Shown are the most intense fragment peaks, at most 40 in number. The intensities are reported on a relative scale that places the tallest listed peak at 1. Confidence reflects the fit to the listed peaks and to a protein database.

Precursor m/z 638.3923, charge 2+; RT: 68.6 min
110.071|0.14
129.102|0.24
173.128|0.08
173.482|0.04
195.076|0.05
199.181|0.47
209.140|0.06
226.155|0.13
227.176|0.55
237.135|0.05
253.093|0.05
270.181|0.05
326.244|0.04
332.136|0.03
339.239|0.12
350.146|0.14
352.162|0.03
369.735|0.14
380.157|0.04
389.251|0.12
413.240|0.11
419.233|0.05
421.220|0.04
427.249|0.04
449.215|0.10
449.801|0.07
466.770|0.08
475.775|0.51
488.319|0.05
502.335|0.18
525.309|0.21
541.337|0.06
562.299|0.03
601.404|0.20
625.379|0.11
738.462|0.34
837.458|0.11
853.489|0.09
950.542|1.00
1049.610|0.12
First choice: LLVPDHVITRL (confidence 99%)
PTMs: none; Molecular formula: C59H102N16O15; Theoretical neutral mass: 1274.7711 Da; Error: -0.8 ppm; Bond coverage: 7 of 10; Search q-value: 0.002; Protein: Adenylate kinase 4, mitochondrial (AK4, P27144); Protein positions: 62-72; Residues whose order the peaks leave open: T9-L11
Fragment ions: y3 +TRL (389.251), y4 +I (502.335), y5 +V (601.404), y6 +H (738.462), y6(2+) (369.735), y7 +D (853.489), y7(2+) (427.249), y8 +P (950.542), y8(2+) (475.775), y9 +V (1049.610), y9(2+) (525.309), b2 +LL (227.176), b3 +V (326.244), y8-H2O(2+) (466.770), a2 (199.181), int HV-CO (209.140), int HV (237.135), int DH (253.093), int PDH (350.146), int DHV (352.162), int VPDH (449.215), int PDHVI (562.299), imm(H) (110.071)

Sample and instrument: Sample origin: Homo sapiens. The sample: run type: fraction series; strain: SK-N-MC expressing HLA-A*02:01; material: cells; health: Ewing sarcoma; treatment: interferon gamma; dose: 100 IU/mL; time: 24 h; extract: HLA class I peptides (bb7.2 immunoprecipitation); fraction: 6. Which protease was used? None; the peptides were measured undigested. MS instrument: Orbitrap Fusion | fragmentation: HCD.